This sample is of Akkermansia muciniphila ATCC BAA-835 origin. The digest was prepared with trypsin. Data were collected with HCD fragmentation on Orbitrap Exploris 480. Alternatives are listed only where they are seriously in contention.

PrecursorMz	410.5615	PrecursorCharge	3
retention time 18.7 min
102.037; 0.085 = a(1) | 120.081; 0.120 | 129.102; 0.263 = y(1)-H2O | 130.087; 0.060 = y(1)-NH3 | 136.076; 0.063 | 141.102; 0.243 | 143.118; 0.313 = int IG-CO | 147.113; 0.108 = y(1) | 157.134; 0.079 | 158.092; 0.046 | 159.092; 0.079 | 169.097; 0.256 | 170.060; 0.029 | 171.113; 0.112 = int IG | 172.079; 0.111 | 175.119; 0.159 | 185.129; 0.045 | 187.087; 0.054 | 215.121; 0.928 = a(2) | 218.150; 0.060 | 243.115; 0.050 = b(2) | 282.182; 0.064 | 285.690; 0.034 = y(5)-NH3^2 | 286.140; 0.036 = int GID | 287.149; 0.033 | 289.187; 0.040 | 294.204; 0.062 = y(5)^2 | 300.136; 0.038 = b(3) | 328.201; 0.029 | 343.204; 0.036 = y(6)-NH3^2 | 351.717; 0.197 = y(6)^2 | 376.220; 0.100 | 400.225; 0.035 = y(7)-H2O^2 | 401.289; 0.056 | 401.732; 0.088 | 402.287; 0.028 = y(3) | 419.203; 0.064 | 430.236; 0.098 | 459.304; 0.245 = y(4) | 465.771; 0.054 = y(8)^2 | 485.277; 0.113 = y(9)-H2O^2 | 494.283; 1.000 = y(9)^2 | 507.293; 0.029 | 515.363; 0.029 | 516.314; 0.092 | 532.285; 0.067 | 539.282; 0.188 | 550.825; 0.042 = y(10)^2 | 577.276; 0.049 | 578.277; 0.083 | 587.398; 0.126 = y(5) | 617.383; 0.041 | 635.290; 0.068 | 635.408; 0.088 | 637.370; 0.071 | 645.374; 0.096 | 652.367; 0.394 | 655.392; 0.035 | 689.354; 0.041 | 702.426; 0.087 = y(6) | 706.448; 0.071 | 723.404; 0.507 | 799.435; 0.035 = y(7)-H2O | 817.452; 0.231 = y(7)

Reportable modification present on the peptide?
Yes. Modification(s): an acetaldehyde adduct on the N-terminus.

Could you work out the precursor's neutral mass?
Computed: 1228.663 Da. Method: (m/z − 1.00728) × 3.

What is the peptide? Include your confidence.
[Delta:H(2)C(2)]-CIGIDDKGRVK
Match confidence: probable